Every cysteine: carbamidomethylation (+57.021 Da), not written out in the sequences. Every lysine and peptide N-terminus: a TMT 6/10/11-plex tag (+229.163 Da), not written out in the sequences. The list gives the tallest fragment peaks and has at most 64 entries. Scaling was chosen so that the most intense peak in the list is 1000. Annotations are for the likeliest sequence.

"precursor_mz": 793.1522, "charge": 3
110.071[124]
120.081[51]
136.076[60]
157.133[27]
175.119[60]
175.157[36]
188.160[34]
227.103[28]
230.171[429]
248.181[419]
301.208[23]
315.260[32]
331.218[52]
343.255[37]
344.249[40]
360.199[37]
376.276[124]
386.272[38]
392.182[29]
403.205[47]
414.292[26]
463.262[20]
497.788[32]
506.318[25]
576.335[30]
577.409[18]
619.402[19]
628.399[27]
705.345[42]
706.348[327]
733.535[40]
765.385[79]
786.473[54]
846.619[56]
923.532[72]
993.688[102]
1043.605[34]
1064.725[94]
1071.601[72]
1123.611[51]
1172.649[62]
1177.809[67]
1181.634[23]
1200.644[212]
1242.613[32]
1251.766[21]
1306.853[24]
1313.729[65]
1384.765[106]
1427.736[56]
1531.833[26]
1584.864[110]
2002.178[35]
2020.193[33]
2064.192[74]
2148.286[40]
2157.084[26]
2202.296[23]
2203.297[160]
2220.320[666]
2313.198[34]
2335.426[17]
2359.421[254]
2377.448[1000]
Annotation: 376.276 -> y1 | 733.535 -> y2 | 846.619 -> y3 | 993.688 -> y4 | 1064.725 -> y5 | 1177.809 -> y6 | 1306.853 -> y7 | 386.272 -> b1 | 628.399 -> b3 | 1071.601 -> b7 | 1200.644 -> b8 | 1313.729 -> b9 | 1384.765 -> b10 | 1531.833 -> b11 | 2002.178 -> b13 | 1043.605 -> a7 | 1172.649 -> a8 | 2377.448 -> p | 120.081 -> F immonium | 230.171 -> cleaved tag
Putative peptide: RIESLNEEIAFLKK 99%
Molecular formula: C100[13C]12H188N23[15N]3O29 | Error: -0.1 ppm | Matched intensity: 44% | Protein: Desmin (DES, P17661) | Location: 228-241 | Stretches of unproven order: I2-E3, S4-E7

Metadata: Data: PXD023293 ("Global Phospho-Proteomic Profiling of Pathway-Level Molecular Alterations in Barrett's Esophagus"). The biological material was derived from Homo sapiens. Recorded for this sample: material: esophageal biopsy; multiplexed: Barrett's esophagus, paired adjacent normal and non-Barrett's control biopsies. Proteolytic enzyme: trypsin. Acquisition instrument: Q Exactive HF-X. Peaks come from MaxQuant's processed lists, in which most multiply charged fragments are given as 1+.